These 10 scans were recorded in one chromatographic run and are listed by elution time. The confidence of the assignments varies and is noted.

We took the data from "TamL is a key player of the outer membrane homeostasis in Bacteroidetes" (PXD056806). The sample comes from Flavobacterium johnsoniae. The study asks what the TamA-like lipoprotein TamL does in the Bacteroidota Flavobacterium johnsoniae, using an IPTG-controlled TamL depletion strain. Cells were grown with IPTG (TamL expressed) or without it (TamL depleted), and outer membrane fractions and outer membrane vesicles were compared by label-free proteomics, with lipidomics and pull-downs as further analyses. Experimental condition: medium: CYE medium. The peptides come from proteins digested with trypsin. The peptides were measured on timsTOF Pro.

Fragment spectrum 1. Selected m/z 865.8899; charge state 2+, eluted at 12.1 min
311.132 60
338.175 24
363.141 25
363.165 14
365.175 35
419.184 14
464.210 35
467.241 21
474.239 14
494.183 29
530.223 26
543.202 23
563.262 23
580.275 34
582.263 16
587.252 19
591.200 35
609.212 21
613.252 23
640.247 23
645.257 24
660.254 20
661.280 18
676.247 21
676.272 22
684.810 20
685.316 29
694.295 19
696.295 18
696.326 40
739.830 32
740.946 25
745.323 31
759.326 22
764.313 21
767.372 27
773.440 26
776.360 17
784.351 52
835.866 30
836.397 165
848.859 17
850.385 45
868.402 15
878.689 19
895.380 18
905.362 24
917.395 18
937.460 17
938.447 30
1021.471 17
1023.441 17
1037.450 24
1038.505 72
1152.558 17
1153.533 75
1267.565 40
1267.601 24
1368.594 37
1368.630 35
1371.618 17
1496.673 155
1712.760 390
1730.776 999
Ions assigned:
m/z 580.28: y4
m/z 836.40: y7
m/z 937.46: y8
m/z 1038.51: y9
m/z 1153.53: y10
m/z 1267.57: y11
m/z 1368.63: y12
m/z 684.81: y12^2+
m/z 1496.67: y13
m/z 784.35: y14^2+
m/z 363.17: b3
m/z 464.21: b4
m/z 895.38: b8
m/z 1037.45: b10
m/z 563.26: y4-NH3
m/z 1021.47: y9-NH3
m/z 739.83: y13-H2O^2+
m/z 676.25: b6-NH3
m/z 1730.78: precursor
m/z 685.32: y12^2+ iso1
Leading candidate: YAQTNN[+0.9840]TTAANNQYR
Confidence: 90%
Also possible: YAQTN[+0.9840]NTTAANNQYR (confidence 5%)
Localization is not certain.
PTMs: deamidation on N6 | Monoisotopic mass: 1729.7656 Da | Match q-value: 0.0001 | Protein: Vitellogenin II (SAMN05444388_102518, A0A1M5JG88)

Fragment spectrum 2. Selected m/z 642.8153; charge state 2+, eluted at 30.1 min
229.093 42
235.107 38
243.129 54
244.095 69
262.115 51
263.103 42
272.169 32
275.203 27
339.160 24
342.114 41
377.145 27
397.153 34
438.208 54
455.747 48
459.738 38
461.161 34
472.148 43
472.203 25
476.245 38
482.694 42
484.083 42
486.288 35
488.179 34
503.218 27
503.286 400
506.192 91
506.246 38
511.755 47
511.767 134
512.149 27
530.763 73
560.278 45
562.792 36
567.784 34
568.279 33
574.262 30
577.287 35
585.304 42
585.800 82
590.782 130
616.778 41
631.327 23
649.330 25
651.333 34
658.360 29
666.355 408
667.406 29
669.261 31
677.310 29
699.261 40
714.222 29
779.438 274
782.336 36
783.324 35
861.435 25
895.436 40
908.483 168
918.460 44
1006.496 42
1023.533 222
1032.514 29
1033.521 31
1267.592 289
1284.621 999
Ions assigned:
m/z 275.20: y2
m/z 503.29: y5
m/z 666.36: y6
m/z 779.44: y7
m/z 908.48: y8
m/z 511.77: y9^2+
m/z 585.30: y10^2+
m/z 263.10: b2
m/z 377.15: b3
m/z 506.19: b4
m/z 782.34: b6
m/z 649.33: y6-NH3
m/z 488.18: b4-H2O
m/z 235.11: a2
m/z 1284.62: precursor
m/z 229.09: internal NGG
Leading candidate: DFNELYNGGKK
Confidence: 99%
PTMs: none | Monoisotopic mass: 1283.6146 Da | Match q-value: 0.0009 | Protein: Large ribosomal subunit protein bL17 (rplQ, A5FN14)

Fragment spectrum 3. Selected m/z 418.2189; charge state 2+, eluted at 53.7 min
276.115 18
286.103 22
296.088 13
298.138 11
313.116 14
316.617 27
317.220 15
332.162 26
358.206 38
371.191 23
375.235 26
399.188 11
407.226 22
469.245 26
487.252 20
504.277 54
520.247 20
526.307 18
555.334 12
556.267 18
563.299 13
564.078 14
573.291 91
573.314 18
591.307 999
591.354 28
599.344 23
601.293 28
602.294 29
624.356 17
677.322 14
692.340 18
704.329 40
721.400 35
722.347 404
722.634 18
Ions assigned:
m/z 375.24: y3
m/z 504.28: y4
m/z 591.31: y5
m/z 722.35: y6
m/z 332.16: b3
m/z 358.21: y3-NH3
m/z 487.25: y4-NH3
m/z 573.29: y5-H2O
Leading candidate: LMSESLR
Confidence: 98%
PTMs: none | Monoisotopic mass: 834.4269 Da | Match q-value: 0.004

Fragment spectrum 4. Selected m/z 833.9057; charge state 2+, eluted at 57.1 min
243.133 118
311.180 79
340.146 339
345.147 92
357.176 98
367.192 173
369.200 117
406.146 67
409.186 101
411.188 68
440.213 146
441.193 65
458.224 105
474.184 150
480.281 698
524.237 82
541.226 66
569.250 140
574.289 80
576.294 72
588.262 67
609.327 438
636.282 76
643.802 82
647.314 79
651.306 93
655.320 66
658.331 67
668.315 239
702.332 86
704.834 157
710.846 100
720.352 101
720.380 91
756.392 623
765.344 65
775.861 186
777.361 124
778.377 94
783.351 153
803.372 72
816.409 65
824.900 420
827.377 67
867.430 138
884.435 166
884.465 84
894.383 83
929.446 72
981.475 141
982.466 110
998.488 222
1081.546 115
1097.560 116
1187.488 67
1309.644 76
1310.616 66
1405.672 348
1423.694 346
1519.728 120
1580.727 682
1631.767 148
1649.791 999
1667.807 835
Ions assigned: none
Leading candidate: no reliable match

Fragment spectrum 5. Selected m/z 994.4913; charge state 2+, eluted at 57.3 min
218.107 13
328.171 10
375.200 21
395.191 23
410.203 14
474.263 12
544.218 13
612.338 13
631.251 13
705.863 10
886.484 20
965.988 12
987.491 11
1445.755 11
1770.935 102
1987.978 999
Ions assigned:
m/z 375.20: y3
m/z 474.26: y4
m/z 1445.76: y13
m/z 1770.94: y16
m/z 965.99: y17^2+
m/z 1987.98: precursor
Leading candidate: GC[+57.0215]PEVSSQALEDLKVQ[+0.9840]AR
Confidence: 85%
PTMs: carbamidomethylation on C2 and deamidation on Q16 | Monoisotopic mass: 1986.9681 Da | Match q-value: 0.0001 | Protein: Thrombospondin type 3 repeat-containing protein (SAMN05444388_109118, A0A1M5S404)

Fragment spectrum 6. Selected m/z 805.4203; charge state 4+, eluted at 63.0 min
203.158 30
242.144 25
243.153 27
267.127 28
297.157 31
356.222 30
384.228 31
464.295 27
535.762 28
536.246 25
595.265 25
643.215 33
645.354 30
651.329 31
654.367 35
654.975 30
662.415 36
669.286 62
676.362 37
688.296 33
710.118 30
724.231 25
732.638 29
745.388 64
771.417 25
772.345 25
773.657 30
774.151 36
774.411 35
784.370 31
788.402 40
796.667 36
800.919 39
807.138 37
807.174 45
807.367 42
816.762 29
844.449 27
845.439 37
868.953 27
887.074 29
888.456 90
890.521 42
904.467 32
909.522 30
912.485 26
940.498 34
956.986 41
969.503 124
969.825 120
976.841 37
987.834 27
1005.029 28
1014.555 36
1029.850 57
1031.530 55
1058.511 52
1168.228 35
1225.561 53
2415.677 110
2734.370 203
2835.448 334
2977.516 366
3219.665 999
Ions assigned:
m/z 662.42: y6
m/z 890.52: y8
m/z 845.44: y22^3+
m/z 888.46: y23^3+
m/z 2734.37: y24
m/z 2835.45: y25
m/z 969.50: y26^3+
m/z 2977.52: y27
m/z 384.23: b5
m/z 956.99: b18^2+
m/z 645.35: y12-NH3^2+
m/z 800.92: precursor-H2O^4+
Leading candidate: AGLAATAESYKQHN[+0.9840]QDLINSSKDLTVLTTK
Confidence: 25%
Also possible: AGLAATAESYKQHNQDLIN[+0.9840]SSKDLTVLTTK (confidence 20%); AGLAATAESYKQHNQ[+0.9840]DLINSSKDLTVLTTK (confidence 15%); AGLAATAESYKQ[+0.9840]HNQDLINSSKDLTVLTTK (confidence 15%)
Localization is not certain.

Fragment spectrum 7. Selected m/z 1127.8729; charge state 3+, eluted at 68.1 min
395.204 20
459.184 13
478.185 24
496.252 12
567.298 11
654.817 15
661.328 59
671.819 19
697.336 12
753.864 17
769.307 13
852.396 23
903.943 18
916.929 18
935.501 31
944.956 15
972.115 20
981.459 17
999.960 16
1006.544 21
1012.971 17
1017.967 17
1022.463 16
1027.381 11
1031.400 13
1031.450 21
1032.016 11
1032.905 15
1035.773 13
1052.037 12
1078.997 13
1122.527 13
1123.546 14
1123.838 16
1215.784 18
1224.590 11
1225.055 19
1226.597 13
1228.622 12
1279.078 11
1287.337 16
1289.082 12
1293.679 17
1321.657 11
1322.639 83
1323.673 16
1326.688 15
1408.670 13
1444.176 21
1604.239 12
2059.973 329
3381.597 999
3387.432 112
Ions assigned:
m/z 395.20: y3
m/z 496.25: y4
m/z 567.30: y5
m/z 1224.59: y12
m/z 1321.66: y13
m/z 661.33: y13^2+
m/z 935.50: b9
m/z 1006.54: b10
m/z 1226.60: b12
m/z 852.40: b16^2+
m/z 916.93: b17^2+
m/z 2059.97: b19
m/z 1079.00: b20^2+
m/z 1122.53: b21^2+
Leading candidate: TGALDHNLIAGYDYAQEQVPSGGSQLQATGYR with an M+1 precursor
Confidence: 85%
PTMs: none | Monoisotopic mass: 3379.6069 Da

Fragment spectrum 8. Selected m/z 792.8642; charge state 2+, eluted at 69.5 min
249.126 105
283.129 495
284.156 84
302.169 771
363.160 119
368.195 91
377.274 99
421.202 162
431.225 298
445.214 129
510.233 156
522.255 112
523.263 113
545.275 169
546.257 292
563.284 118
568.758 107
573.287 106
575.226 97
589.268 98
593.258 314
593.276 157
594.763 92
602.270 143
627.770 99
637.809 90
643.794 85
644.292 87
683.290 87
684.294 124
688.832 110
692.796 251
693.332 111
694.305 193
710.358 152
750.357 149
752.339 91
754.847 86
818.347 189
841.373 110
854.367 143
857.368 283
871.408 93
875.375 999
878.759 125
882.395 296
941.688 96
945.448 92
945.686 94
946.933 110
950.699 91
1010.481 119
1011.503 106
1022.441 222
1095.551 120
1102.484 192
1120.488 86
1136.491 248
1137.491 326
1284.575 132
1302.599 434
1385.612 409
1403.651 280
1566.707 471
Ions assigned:
m/z 283.13: y2
m/z 575.23: y4
m/z 818.35: y6
m/z 875.38: y7
m/z 1022.44: y8
m/z 1136.49: y9
m/z 568.76: y9^2+
m/z 692.80: y11^2+
m/z 302.17: b3
m/z 563.28: b5
m/z 710.36: b6
m/z 882.40: b8
m/z 1010.48: b9
m/z 1302.60: b11
m/z 1403.65: b12
m/z 857.37: y7-H2O
m/z 684.29: y11-NH3^2+
m/z 284.16: b3-H2O
m/z 431.23: b4-H2O
m/z 545.28: b5-H2O
m/z 546.26: b5-NH3
m/z 693.33: b6-NH3
m/z 750.36: b7-NH3
m/z 1284.58: b11-H2O
m/z 1385.61: b12-H2O
m/z 510.23: internal TFNF
m/z 522.26: internal KYET
m/z 1137.49: y9 iso1
Leading candidate: SLTFNFGDKYETY
Confidence: 99%
PTMs: none | Monoisotopic mass: 1583.7144 Da | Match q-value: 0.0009 | Protein: Type IX secretion system protein PorV domain-containing protein (SAMN05444388_101379, A0A1M5GEL9)

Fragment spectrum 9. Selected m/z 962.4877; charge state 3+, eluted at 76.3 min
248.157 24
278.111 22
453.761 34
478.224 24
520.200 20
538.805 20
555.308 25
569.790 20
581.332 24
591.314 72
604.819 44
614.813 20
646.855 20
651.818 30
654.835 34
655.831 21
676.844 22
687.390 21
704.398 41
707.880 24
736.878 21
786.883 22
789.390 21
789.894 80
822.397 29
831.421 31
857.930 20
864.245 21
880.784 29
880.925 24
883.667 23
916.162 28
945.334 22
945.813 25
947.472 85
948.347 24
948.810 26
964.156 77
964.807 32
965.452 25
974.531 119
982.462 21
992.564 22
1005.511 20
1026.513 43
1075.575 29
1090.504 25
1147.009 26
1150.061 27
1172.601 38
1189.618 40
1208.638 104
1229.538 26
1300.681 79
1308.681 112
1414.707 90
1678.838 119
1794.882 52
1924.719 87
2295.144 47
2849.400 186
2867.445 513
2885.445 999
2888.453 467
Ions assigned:
m/z 248.16: y2
m/z 581.33: y5
m/z 1308.68: y12
m/z 654.84: y12^2+
m/z 2295.14: y20
m/z 591.31: b5
m/z 704.40: b6
m/z 1172.60: b10
m/z 1300.68: b11
m/z 1414.71: b12
m/z 789.39: b13^2+
m/z 1678.84: b14
m/z 947.47: b16^2+
m/z 974.53: y9-H2O
m/z 1075.58: y10-H2O
m/z 1189.62: y11-H2O
m/z 982.46: b17-NH3^2+
m/z 2885.45: precursor
Leading candidate: YLTNVLMHSLQNYTNTST[-18.0106]IQYGLTK
Confidence: 15%
Also possible: YLTNVLMHSLQNYTNTS[-18.0106]TIQYGLTK (confidence 10%); YLTNVIMHSLQNYTNTS[-18.0106]TIQYGLTK (confidence 10%)

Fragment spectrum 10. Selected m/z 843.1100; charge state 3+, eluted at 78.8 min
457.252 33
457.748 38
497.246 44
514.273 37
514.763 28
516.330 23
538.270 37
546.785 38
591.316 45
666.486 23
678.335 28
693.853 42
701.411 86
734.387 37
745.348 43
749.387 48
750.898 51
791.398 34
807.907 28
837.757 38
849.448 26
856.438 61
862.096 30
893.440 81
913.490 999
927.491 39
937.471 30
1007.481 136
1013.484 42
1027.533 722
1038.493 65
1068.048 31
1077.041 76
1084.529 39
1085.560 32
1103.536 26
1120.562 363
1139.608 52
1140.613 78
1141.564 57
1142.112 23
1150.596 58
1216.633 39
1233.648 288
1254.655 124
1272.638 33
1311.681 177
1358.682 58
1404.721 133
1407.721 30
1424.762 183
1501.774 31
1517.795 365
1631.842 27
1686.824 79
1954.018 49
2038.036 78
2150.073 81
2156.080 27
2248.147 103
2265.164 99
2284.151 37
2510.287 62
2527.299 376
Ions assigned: none
Leading candidate: unknown